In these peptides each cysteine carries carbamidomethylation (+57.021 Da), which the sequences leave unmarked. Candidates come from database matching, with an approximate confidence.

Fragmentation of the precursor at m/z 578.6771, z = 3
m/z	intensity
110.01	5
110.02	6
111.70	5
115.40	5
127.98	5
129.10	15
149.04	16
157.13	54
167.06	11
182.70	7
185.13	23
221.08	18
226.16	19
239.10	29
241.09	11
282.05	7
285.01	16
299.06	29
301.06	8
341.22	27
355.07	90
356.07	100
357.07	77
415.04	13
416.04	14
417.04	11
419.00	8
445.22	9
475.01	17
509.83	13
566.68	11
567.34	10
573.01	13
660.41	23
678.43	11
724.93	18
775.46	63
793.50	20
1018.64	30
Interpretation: ALTESTLPKPVQKPPK
Confidence: high
Lower-ranked matches: none
Monoisotopic mass: 1733.0087 Da
Precursor mass error: +0.4 ppm
Share of listed intensity explained: 38%
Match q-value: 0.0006
Protein match: Double-stranded RNA-binding protein Staufen homolog 2 (STAU2, Q9NUL3)
Location: 69-84
Organism: Homo sapiens
Precursor neutral mass: 1733.009 Da
Residues the ladder does not order: A1-L2, S5-L7, P8-K9, P10-K13, P14-K16
Peak assignments:
- y3, 341.22
- y7, 793.50
- y9, 1018.64
- y9²⁺, 509.83
- y12²⁺, 660.41
- y13²⁺, 724.93
- y14²⁺, 775.46
- b2, 185.13
- y1-H2O, 129.10
- y2-H2O, 226.16
- a2, 157.13
- precursor-NH3³⁺, 573.01
- internal PKPVQK, 678.43

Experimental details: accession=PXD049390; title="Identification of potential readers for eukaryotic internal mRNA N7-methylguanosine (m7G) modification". Sample species: Homo sapiens. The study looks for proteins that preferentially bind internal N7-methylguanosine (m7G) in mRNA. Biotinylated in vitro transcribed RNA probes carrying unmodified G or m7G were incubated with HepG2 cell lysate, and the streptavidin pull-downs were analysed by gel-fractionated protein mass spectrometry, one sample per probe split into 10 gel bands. Streptavidin bead pull-downs eluted in LDS buffer, short SDS-PAGE cut into 10 bands, in-gel trypsin digestion; nanoLC-MS/MS (NanoAcquity, Luna C18) on Orbitrap Fusion Lumos, data-dependent acquisition. The sample: strain: HepG2; material: cell lysate; extract: biotinylated RNA probe streptavidin pull-down; fraction: gel band 06. Cleavage enzyme: trypsin. Note that the instrument was Orbitrap Fusion Lumos.